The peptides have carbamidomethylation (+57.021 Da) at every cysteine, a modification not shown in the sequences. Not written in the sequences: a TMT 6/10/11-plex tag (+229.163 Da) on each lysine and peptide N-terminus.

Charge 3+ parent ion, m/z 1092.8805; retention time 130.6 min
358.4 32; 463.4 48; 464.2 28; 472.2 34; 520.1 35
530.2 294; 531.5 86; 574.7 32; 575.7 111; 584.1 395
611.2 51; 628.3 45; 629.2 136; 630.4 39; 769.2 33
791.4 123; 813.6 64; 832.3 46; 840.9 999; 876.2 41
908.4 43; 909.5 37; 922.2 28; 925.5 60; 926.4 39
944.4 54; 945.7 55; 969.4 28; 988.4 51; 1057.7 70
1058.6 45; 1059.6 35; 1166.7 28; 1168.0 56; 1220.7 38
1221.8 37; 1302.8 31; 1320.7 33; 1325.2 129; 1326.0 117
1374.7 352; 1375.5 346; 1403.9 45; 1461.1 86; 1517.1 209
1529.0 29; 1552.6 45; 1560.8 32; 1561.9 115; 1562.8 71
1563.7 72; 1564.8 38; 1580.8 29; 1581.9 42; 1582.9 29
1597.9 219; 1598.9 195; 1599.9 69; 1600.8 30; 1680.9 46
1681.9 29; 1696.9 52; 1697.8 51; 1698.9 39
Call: QGDVPSMIYVYDVPAMDQIPAERPEAR, 99%
Modifications: only the fixed ones
Formula: C141[13C]4H227N36[15N]O45S2
Monoisotopic mass: 3275.6158 Da
Share of listed intensity explained: 51%
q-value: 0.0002
From protein: Serine-threonine kinase receptor-associated protein (PAPYR_8523, A0ABQ8UG32)
Residues: 137-163
Precursor neutral mass: 3275.620 Da
Fragment matches:
| m/z | ion |
|---|---|
| 472.2 | y4 |
| 628.3 | y5 |
| 925.5 | y8 |
| 463.4 | y8++ |
| 1166.7 | y10 |
| 584.1 | y10++ |
| 791.4 | y14++ |
| 840.9 | y15++ |
| 530.2 | b3 |
| 629.2 | b4 |
| 813.6 | b6 |
| 944.4 | b7 |
| 1057.7 | b8 |
| 1220.7 | b9 |
| 1597.9 | b12 |
| 1696.9 | b13 |
| 908.4 | y8-NH3 |
| 630.4 | b4 13C |
| 1058.6 | b8 13C |
| 1598.9 | b12 13C |
| 1697.8 | b13 13C |

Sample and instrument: Source species: Paratrimastix pyriformis. Experimental condition: material: cells; tmt channels: differential centrifugation subcellular fractions (LOPIT). The proteins underwent trypsin digestion. The measurements used Orbitrap Fusion as the mass spectrometer and CID for fragmentation. Fragment masses are of low resolution, good to about 0.5 m/z.